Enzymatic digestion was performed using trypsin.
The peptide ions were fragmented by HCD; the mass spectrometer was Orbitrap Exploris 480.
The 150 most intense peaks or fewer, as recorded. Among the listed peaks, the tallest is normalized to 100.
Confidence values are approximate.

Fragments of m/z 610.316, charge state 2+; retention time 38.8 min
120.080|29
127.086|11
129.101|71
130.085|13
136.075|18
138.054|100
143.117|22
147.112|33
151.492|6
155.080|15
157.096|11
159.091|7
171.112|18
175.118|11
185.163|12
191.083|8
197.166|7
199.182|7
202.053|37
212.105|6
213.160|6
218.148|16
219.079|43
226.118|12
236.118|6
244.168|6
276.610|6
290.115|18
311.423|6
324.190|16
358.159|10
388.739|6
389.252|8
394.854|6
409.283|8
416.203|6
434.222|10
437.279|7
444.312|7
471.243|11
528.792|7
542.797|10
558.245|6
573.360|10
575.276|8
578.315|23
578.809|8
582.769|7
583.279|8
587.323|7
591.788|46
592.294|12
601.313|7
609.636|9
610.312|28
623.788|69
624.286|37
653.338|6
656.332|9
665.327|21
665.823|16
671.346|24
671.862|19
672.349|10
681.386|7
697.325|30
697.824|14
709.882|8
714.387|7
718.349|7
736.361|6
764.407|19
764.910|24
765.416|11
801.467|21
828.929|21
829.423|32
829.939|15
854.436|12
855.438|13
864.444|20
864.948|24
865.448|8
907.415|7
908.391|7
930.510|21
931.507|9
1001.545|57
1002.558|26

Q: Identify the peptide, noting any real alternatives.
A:
1. AM[+15.9949]AEIDELIAK: 0.99

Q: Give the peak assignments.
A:
129.10	y1-H2O
1001.55	y9
219.08	b2
147.11	y1
610.31	prec^2
578.32	prec-CH4SO^2
930.51	y8
801.47	y7
290.12	b3
218.15	y2
155.08	b2-CH4SO
130.09	y1-NH3
226.12	b3-CH4SO
573.36	y5
931.51	y8 isotope
191.08	a2
601.31	prec-H2O^2
444.31	y4

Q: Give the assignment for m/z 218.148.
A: Assignment for m/z 218.148: y2, i.e. the last 2 residues (AK), charge 1+.

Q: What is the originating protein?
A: Putative rRNA methyltransferase (CELE_H06I04.3, Q9N5N9), residues 353 to 363.

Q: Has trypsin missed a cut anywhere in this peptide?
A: Missed sites: 0.